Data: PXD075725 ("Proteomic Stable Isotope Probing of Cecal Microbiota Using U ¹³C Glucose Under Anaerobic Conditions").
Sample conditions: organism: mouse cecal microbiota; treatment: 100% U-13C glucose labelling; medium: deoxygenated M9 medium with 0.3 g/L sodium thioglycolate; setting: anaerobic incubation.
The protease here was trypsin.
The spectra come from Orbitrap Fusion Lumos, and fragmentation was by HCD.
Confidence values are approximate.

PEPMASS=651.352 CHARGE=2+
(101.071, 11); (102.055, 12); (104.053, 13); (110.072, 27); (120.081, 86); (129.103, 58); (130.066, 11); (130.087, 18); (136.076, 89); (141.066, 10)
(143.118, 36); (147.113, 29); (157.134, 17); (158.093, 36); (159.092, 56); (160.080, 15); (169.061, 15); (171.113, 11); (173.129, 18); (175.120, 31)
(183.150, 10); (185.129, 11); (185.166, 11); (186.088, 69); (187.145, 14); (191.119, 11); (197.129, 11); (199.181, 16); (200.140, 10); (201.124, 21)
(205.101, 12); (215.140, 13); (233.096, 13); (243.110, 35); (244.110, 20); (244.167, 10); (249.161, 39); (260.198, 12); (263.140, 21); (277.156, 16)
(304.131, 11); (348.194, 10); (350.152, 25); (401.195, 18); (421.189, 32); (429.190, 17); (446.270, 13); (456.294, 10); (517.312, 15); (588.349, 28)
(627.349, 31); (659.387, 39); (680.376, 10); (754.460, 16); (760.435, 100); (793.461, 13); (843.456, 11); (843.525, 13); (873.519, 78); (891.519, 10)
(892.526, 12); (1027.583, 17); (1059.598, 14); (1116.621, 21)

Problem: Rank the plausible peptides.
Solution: NAGWITAASALAR - 0.99

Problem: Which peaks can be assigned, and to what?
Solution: y1 (175.120); y5 (517.312); y6 (588.349); y7 (659.387); y8 (760.435); y9 (873.519); y10 (1059.598); y11 (1116.621); b2 (186.088); b3 (243.110); b4 (429.190); b2-NH3 (169.061); a2 (158.093); a4 (401.195); immonium W (159.092)

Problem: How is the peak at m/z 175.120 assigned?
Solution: You are looking at y1 at m/z 175.120, which corresponds to the last residue (R), charge 1+.

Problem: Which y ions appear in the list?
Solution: y1, y5, y6, y7, y8, y9, y10 and y11.

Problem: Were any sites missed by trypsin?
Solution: Missed cleavages: none.